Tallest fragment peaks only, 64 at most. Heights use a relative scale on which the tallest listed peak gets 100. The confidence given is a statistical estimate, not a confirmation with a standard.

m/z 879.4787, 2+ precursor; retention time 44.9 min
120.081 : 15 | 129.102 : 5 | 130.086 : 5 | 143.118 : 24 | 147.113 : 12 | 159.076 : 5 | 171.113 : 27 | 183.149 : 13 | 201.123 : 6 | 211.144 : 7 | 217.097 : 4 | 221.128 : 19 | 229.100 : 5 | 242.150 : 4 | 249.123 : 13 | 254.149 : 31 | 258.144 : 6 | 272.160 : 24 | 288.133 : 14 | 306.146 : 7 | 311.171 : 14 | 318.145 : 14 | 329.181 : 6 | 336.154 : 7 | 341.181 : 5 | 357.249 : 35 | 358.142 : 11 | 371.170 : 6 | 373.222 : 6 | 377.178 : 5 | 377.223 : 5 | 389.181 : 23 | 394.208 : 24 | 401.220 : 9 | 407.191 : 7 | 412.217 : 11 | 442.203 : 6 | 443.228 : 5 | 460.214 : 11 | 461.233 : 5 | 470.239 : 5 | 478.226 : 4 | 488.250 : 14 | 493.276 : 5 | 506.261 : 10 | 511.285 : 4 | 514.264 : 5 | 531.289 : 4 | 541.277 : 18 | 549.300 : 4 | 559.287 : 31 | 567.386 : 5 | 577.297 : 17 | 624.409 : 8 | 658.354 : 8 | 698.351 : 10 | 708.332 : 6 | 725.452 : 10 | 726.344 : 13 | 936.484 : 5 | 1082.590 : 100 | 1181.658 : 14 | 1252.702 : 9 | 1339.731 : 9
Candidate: AVTFSAVPMETGPIPIK
Conf.: 99%
Modifications: none
Monoisotopic mass: 1756.9433 Da
Precursor mass error: -0.3 ppm
Source protein: Complement C4 (LOC106573398, A0ABM3EVL7)
Position in protein: 883-899
Taxon: Salmo salar
Stretches of unproven order: A1-V2, M9-E10, P13-I14, P15-I16
Fragment assignments: y1 at 147.113 | y3 at 357.249 | y5 at 567.386 | y6 at 624.409 | y7 at 725.452 | y9++ at 493.276 | y10 at 1082.590 | y11 at 1181.658 | y12 at 1252.702 | y13 at 1339.731 | b2 at 171.113 | b3 at 272.160 | b5 at 506.261 | b6 at 577.297 | y1-H2O at 129.102 | y1-NH3 at 130.086 | b3-H2O at 254.149 | b4-H2O at 401.220 | b5-H2O at 488.250 | b6-H2O at 559.287 | b7-H2O at 658.354 | a2 at 143.118 | a6 at 549.300 | int SA at 159.076 | int PI-CO at 183.149 | int VT at 201.123 | int PI at 211.144 | int TF-CO at 221.128 | int PM at 229.100 | int TF at 249.123 | int SAV at 258.144 | int FSA-H2O at 288.133 | int FSA at 306.146 | int TFS-H2O at 318.145 | int TFS at 336.154 | int PME at 358.142 | int TFSA at 407.191 | imm F at 120.081

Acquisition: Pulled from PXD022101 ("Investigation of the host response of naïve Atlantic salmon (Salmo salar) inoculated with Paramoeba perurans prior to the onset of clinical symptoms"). The analysed material came from Salmo salar. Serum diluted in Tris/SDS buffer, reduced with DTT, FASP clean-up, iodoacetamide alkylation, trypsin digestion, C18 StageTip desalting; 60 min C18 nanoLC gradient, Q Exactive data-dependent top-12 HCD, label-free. The sample: material: blood serum. Proteins were digested with trypsin. Tandem mass spectra were obtained on Q Exactive by means of HCD fragmentation.